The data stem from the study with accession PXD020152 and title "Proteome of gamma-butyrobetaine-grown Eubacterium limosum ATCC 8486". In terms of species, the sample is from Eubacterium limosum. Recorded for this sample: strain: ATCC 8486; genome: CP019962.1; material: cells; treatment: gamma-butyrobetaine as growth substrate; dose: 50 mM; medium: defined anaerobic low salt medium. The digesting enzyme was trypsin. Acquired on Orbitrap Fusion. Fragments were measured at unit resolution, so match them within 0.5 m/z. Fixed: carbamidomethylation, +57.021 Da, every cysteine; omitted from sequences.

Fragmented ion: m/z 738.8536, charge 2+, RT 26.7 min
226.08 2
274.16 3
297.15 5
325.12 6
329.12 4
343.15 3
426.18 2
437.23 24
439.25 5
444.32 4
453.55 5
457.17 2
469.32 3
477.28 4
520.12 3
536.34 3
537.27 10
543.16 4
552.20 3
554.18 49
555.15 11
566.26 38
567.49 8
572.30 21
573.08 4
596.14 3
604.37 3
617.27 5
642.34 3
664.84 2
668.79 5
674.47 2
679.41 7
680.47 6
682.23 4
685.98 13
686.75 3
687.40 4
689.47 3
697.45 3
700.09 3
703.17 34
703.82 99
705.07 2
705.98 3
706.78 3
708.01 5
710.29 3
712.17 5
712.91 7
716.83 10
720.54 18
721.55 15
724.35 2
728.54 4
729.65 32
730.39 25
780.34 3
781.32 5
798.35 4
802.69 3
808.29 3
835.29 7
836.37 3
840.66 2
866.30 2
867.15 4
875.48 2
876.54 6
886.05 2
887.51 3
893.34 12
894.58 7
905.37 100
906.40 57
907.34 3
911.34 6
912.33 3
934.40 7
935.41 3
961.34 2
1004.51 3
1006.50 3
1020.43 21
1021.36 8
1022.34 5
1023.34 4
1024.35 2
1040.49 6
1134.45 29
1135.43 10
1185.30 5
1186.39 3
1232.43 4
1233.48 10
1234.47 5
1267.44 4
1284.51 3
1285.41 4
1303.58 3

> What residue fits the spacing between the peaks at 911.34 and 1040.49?
Gap: 129.15 | Match: glutamate (E) | Residue mass: 129.04

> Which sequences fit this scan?
ENVNDPEIEYVR (0.99)

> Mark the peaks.
226.08 b2-H2O | 274.16 y2 | 325.12 b3-H2O | 343.15 b3 | 437.23 y3 | 457.17 b4 | 554.18 b5-H2O | 566.26 y4 | 572.30 b5 | 679.41 y5 | 729.65 parent-H2O++ | 780.34 b7-H2O | 781.32 b7-NH3 | 798.35 b7 | 808.29 y6 | 893.34 b8-H2O | 905.37 y7 | 906.40 y7 M+1 | 911.34 b8 | 912.33 b8 M+1 | 1020.43 y8 | 1021.36 y8 M+1 | 1040.49 b9 | 1134.45 y9 | 1135.43 y9 M+1 | 1233.48 y10 | 1234.47 y10 M+1 | 1284.51 b11-H2O | 1285.41 b11-NH3

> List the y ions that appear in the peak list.
y2, y3, y4, y5, y6, y7, y8, y9 and y10.

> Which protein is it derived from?
GTP cyclohydrolase 1 type 2 homolog (PTZ04_03100, A0ABT5UKA8), residues 350 to 361; it is shared, with other genes numbering 2.

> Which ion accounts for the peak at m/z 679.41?
You are looking at y5 at m/z 679.41, which corresponds to the last 5 residues (IEYVR), charge 1+.

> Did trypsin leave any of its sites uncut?
Zero.